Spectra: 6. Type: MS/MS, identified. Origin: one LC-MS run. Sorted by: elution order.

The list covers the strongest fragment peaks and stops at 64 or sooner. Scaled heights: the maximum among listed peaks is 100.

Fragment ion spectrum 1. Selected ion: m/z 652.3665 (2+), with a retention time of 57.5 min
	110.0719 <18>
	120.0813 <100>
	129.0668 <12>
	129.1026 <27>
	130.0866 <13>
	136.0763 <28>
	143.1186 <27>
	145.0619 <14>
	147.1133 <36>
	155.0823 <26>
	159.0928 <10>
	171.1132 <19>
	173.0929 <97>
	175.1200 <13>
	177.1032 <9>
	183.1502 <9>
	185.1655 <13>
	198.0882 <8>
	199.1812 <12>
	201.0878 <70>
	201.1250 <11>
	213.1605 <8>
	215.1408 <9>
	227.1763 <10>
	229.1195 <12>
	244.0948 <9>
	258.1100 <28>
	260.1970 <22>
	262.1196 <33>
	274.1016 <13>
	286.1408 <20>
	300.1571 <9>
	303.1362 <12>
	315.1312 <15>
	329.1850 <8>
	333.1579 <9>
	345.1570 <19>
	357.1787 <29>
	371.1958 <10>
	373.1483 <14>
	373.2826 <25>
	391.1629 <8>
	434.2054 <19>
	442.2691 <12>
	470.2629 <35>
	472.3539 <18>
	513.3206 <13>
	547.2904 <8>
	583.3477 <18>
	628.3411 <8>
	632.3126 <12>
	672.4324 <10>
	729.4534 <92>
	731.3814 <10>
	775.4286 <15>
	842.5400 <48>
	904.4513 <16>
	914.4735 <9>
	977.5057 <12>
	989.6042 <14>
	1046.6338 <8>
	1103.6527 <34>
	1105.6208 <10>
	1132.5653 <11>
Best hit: AEGGFLGAEVILK
Probability: 0.99
Peak identities: Imm-F at 120.0813; a2 at 173.0929; y7 at 729.4534; b2 at 201.0878; y8 at 842.5400; y1 at 147.1133; y11 at 1103.6527; internal-GGF at 262.1196; internal-GAEV at 357.1787; b3 at 258.1100; y1-H2O at 129.1026; y3 at 373.2826; y2 at 260.1970; y4 at 472.3539; b4 at 315.1312; y9 at 989.6042; y1-NH3 at 130.0866; internal-VI-CO at 185.1655; internal-EV at 229.1195; internal-IL-CO at 199.1812; internal-GA at 129.0668; b7 at 632.3126; internal-EV-CO at 201.1250; internal-IL at 227.1763; internal-LGAE at 371.1958; y6 at 672.4324; internal-EGG at 244.0948; internal-AEV at 300.1571; y10 at 1046.6338; internal-VI at 213.1605; internal-EGGF at 391.1629
Likely co-fragmented peptide: GLDLEFDQPLR/2 at m/z 651.84, with b2 at 171.1132; y1 at 175.1200; b3 at 286.1408; y4 at 513.3206; y5 at 628.3411; y7 at 904.4513; y9 at 1132.5653

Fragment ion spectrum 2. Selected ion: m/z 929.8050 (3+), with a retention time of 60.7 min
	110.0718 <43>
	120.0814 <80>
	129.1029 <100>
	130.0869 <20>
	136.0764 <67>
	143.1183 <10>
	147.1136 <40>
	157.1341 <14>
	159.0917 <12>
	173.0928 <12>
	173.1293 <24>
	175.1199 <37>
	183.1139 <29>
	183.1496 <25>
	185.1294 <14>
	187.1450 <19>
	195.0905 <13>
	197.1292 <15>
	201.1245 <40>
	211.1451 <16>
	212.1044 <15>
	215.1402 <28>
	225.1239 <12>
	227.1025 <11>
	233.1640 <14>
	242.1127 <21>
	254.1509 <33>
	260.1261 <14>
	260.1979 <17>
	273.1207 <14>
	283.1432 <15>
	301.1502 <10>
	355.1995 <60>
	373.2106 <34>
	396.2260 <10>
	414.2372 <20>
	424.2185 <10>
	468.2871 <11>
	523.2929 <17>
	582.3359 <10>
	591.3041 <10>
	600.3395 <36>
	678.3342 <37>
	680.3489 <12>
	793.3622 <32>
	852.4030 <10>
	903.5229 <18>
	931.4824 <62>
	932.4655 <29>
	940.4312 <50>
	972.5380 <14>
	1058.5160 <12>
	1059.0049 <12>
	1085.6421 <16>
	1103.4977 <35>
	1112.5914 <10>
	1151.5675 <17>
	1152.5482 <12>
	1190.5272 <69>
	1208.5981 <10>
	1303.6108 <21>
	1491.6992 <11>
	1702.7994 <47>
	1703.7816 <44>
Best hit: ISATISVGDKLPNSTLSYFDSSDELK
Probability: 0.99
Peak identities: y1-H2O at 129.1029; Imm-F at 120.0814; y10 at 1190.5272; Imm-Y at 136.0764; b4-H2O at 355.1995; y8 at 940.4312; y15 at 1702.7994; y1 at 147.1136; b2 at 201.1245; y6 at 678.3342; y9 at 1103.4977; b4 at 373.2106; b3-H2O at 254.1509; y7 at 793.3622; b2-H2O at 183.1139; internal-TI at 215.1402; internal-LP-CO at 183.1496; a2 at 173.1293; internal-SAT-H2O at 242.1127; y11 at 1303.6108; y1-NH3 at 130.0869; internal-GDKL at 414.2372; internal-TI-CO at 187.1450; y2 at 260.1979; y21(2+) at 1151.5675; internal-LP at 211.1451; internal-PN at 212.1044; internal-TI-H2O at 197.1292; b10 at 972.5380; internal-SAT at 260.1261; y19(2+) at 1058.5160; internal-AT at 173.0928; y13 at 1491.6992; b5-H2O at 468.2871; internal-GDK at 301.1502; y5 at 591.3041

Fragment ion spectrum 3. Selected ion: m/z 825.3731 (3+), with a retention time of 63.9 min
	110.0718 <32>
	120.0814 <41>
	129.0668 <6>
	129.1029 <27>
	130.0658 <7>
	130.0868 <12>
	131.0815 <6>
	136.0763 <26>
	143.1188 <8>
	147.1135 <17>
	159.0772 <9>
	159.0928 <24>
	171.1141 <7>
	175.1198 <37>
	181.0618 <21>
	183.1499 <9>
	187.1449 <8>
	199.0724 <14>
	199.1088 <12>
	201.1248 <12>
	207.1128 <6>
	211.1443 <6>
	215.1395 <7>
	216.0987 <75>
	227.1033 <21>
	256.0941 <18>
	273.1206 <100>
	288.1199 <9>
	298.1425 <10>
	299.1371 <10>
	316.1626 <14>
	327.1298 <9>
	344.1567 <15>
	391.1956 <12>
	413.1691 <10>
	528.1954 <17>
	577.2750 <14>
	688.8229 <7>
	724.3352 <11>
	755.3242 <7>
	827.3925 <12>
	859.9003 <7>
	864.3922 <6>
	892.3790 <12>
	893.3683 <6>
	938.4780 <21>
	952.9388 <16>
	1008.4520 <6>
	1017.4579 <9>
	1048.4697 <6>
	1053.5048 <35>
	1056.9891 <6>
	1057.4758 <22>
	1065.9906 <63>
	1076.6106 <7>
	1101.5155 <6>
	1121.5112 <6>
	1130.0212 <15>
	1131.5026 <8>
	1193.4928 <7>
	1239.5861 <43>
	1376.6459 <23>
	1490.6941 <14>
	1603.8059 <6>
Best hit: SQGAPEADDLNHWDITFWSER
Probability: 0.99
Peak identities: b3 at 273.1206; b2 at 216.0987; y17(2+) at 1065.9906; y9 at 1239.5861; Imm-F at 120.0814; y1 at 175.1198; y8 at 1053.5048; Imm-H at 110.0718; Imm-W at 159.0928; y10 at 1376.6459; y17-NH3(2+) at 1057.4758; y7 at 938.4780; internal-PE at 227.1033; b3-NH3 at 256.0941; internal-PEADD at 528.1954; y15(2+) at 952.9388; b4 at 344.1567; y19(2+) at 1130.0212; y11 at 1490.6941; b2-NH3 at 199.0724; a4 at 316.1626; y4 at 577.2750; y3 at 391.1956; internal-PE-CO at 199.1088; internal-PEAD at 413.1691; internal-APE at 298.1425; b4-NH3 at 327.1298; y16(2+) at 1017.4579; internal-IT-CO at 187.1449; internal-IT at 215.1395; y13(2+) at 859.9003; y10(2+) at 688.8229; internal-GA at 129.0668; y17-H2O(2+) at 1056.9891; y19-NH3(2+) at 1121.5112; y16-H2O(2+) at 1008.4520

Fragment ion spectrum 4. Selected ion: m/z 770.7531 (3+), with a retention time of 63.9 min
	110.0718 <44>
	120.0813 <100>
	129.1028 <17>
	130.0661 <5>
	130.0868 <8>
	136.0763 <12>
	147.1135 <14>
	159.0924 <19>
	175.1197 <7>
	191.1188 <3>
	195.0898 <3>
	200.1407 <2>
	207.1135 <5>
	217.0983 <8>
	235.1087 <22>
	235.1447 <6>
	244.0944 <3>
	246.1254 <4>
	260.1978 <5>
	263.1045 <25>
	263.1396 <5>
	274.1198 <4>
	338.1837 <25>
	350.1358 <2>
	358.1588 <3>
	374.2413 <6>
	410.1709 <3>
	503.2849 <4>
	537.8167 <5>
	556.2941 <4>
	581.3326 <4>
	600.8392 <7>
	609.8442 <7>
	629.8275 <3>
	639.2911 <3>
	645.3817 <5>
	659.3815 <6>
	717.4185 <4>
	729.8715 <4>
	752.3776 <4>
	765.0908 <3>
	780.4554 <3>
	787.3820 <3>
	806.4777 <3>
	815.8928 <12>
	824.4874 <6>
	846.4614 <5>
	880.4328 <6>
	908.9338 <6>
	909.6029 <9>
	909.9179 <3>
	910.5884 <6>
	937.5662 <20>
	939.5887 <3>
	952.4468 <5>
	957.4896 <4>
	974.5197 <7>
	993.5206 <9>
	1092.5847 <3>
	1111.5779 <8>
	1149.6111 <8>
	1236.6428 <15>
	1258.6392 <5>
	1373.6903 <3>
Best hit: RPWILASLHSGVIQLWDYR
Probability: 0.99
Peak identities: Imm-H at 110.0718; y2 at 338.1837; b8 at 937.5662; Imm-W at 159.0924; y10 at 1236.6428; Imm-Y at 136.0763; y7 at 993.5206; y9 at 1149.6111; y1 at 175.1197; b11(2+) at 609.8442; b11-H2O(2+) at 600.8392; y6 at 880.4328; b12(2+) at 659.3815; b7 at 824.4874; b9(2+) at 537.8167; y5 at 752.3776; b10(2+) at 581.3326; y4 at 639.2911; b7-H2O at 806.4777; y8 at 1092.5847; y11 at 1373.6903
Likely co-fragmented peptide: FDFSWGDAEFHQETLENLK/3 at m/z 771.69, with y1 at 147.1135; y2 at 260.1978; b2 at 263.1045; y3 at 374.2413; b3 at 410.1709; y4 at 503.2849; y6 at 717.4185; y7 at 846.4614; y8 at 974.5197; y9 at 1111.5779

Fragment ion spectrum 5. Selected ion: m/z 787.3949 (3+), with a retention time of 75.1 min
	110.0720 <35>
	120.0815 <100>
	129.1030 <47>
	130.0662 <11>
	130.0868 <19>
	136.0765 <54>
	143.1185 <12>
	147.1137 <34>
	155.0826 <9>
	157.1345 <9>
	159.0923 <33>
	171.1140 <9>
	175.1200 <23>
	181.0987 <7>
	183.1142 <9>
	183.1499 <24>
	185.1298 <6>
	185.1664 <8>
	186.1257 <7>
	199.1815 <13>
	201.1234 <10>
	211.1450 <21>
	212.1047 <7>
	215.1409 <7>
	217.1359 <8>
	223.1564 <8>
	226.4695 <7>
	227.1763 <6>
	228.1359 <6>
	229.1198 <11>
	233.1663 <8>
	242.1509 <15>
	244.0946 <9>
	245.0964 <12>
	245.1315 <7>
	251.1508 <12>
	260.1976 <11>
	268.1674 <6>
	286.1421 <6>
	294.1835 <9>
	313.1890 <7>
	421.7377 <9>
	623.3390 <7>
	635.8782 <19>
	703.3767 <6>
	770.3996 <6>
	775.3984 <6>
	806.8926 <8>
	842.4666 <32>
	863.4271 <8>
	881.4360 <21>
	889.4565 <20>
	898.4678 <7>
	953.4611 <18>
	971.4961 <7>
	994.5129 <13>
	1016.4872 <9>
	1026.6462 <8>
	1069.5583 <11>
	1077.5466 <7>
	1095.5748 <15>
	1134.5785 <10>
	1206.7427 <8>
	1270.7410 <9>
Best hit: IDAWNSDTLPIYEPGLDDVVK
Probability: 0.90
Peak identities: Imm-Y at 136.0765; y1-H2O at 129.1030; y1 at 147.1137; Imm-W at 159.0923; y8 at 842.4666; y1-NH3 at 130.0868; b2 at 229.1198; y10 at 1134.5785; a2 at 201.1234; y8(2+) at 421.7377; internal-GLD at 286.1421; internal-PGL at 268.1674

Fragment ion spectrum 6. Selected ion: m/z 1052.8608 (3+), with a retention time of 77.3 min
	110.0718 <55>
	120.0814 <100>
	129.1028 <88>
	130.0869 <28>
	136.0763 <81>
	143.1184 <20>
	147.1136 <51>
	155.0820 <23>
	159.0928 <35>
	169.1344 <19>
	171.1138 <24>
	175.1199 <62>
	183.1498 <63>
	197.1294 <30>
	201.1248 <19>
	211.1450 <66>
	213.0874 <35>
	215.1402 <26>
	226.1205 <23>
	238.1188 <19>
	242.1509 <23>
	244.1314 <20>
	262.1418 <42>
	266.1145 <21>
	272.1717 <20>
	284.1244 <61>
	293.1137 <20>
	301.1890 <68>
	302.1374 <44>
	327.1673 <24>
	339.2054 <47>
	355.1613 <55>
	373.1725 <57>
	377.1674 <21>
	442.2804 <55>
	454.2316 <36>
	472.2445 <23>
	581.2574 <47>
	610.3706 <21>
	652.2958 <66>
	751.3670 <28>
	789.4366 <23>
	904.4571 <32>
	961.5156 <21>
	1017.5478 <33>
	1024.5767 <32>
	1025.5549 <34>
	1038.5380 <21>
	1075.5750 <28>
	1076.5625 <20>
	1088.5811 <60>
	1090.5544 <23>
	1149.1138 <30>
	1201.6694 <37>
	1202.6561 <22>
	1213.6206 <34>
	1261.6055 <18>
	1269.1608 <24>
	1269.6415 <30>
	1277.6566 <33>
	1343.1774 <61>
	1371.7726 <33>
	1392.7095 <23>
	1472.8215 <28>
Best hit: ETAAVMQEFTQSGGVRPFGVSLLVAGFDDK
Probability: 0.90
Peak identities: Imm-F at 120.0814; y1-H2O at 129.1028; y6 at 652.2958; y25(2+) at 1343.1774; b3-H2O at 284.1244; b4 at 373.1725; b4-H2O at 355.1613; y1 at 147.1136; y5 at 581.2574; b3 at 302.1374; y2 at 262.1418; b5-H2O at 454.2316; b2-H2O at 213.0874; y23(2+) at 1213.6206; y24(2+) at 1277.6566; y22(2+) at 1149.1138; y1-NH3 at 130.0869; y7 at 751.3670; y21(2+) at 1075.5750; internal-AV at 171.1138; y24-NH3(2+) at 1269.1608; b5 at 472.2445; internal-AAV at 242.1509; y26(2+) at 1392.7095; y12-H2O at 1202.6561; y3 at 377.1674; internal-AV-CO at 143.1184; y2-H2O at 244.1314; internal-SL at 201.1248

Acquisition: Protein cleavage by trypsin. Spectra were acquired by HCD fragmentation.